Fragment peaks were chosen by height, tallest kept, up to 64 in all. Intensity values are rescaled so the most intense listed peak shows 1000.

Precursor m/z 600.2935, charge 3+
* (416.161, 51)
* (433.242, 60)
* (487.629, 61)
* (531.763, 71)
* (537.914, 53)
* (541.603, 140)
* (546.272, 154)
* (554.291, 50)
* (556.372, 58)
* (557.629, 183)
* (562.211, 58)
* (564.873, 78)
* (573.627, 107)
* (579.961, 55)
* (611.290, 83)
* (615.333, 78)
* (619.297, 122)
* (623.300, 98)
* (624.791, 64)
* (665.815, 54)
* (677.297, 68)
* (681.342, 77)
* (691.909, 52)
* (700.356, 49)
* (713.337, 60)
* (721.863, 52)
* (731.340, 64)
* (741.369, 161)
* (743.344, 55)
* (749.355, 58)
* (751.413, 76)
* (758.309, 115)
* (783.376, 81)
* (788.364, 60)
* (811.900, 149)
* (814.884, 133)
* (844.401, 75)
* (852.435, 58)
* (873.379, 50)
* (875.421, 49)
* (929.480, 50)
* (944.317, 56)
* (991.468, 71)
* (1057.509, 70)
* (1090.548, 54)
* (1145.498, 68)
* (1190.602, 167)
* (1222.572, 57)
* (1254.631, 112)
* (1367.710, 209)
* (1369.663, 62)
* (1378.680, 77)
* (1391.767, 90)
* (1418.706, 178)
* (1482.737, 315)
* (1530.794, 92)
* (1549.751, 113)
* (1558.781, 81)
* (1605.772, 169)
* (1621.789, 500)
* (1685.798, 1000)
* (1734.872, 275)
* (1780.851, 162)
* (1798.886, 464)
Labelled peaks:
m/z 1685.798: y14
m/z 1798.886: precursor
m/z 1367.710: y11
m/z 741.369: y12++
m/z 814.884: y13++
m/z 619.297: y10-NH3++
m/z 1254.631: y10
m/z 783.376: b13++
m/z 751.413: y6
m/z 1090.548: y9-NH3
m/z 554.291: y9++
Sequence: LGM[+15.9949]NLM[+15.9949]NELKQNFSK
Confidence: 0.99
Formula: C76H127N21O25S2
Precursor error: -9.3 ppm
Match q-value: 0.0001
From protein: Tumor protein D53 (TPD52L1, Q16890)
Residues: 71-85
Species: Homo sapiens
Precursor neutral mass: 1797.859 Da

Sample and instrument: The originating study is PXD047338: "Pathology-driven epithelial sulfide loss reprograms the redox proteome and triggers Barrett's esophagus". The biological source of the sample is Homo sapiens. Experimental condition: material: esophageal biopsy. Proteins were subjected to digestion with trypsin. The instrument in this experiment was timsTOF Pro 2.